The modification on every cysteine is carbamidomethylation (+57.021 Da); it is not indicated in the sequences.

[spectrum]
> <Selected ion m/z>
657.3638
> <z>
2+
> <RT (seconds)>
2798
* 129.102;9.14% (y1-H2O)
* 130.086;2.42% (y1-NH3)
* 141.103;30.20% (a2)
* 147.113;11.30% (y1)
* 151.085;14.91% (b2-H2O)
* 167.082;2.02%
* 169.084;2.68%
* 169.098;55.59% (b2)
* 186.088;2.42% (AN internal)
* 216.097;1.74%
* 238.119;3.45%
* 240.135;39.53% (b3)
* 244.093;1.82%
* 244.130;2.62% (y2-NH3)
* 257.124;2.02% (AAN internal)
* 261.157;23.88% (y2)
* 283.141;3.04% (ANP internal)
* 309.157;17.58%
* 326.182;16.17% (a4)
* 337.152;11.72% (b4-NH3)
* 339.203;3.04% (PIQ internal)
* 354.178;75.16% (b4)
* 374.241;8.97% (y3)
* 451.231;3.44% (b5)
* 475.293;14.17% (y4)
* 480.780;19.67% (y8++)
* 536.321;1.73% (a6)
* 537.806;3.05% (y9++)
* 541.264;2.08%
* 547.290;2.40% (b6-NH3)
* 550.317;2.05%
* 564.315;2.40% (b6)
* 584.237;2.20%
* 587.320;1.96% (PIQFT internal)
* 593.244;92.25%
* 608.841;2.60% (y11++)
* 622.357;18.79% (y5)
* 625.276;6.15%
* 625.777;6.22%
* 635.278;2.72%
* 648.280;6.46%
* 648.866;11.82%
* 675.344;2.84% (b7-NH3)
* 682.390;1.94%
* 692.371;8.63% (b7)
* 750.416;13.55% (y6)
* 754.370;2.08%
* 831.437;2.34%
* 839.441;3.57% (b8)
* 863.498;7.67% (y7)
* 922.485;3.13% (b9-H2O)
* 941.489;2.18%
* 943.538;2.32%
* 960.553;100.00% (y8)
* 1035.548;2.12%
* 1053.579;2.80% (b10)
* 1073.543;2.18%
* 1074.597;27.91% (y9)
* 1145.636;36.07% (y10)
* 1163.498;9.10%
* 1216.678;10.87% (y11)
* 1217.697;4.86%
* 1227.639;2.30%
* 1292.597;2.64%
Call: PAANPIQFTLNK, probability 99%
Mods: none; Molecular formula: C60H96N16O17; Precursor mass error: -0.7 ppm; Bonds covered: 11 of 11; From protein: Ribonucleoside-diphosphate reductase large subunit (RRM1, P23921); Measured neutral mass: 1312.713 Da; Order not shown by the fragments: none

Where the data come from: Sample source (organism): Homo sapiens. Cleaved with trypsin. Fragmentation mode: HCD.